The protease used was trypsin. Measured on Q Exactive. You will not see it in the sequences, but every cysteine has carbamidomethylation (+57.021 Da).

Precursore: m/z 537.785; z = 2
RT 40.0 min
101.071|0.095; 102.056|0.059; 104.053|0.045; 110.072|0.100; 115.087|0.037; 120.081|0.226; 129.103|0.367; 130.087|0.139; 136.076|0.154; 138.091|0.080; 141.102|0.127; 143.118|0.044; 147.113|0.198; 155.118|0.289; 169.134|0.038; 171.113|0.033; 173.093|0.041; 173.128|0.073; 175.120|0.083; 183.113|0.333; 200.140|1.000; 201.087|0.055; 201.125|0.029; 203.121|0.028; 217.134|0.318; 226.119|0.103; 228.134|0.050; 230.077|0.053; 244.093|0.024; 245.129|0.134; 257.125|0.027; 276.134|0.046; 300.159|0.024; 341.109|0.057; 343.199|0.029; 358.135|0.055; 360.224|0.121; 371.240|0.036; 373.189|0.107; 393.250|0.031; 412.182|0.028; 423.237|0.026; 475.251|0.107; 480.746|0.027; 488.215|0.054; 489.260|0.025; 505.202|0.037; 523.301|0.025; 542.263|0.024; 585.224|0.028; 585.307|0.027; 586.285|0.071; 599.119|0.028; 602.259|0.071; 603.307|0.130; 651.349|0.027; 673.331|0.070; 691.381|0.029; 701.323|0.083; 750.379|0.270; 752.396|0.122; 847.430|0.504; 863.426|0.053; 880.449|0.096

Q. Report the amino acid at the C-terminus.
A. Lysine [K].

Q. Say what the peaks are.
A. {"147.113": "y1", "360.224": "y3", "475.251": "y4", "603.307": "y5", "750.379": "y6", "847.430": "y7", "228.134": "b2", "129.103": "y1-H2O", "130.087": "y1-NH3", "343.199": "y3-NH3", "586.285": "y5-NH3", "200.140": "a2", "217.134": "internal PF-CO", "230.077": "internal DN", "244.093": "internal QD", "245.129": "internal PF", "276.134": "internal FQ", "358.135": "internal QDN", "373.189": "internal PFQ", "488.215": "internal PFQD", "505.202": "internal FQDN", "602.259": "internal PFQDN", "701.323": "internal PFQDNV", "101.071": "immonium Q", "120.081": "immonium F"}

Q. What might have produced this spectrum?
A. NLPFQDNVK
How sure: 0.99
Lower-ranked matches: nothing close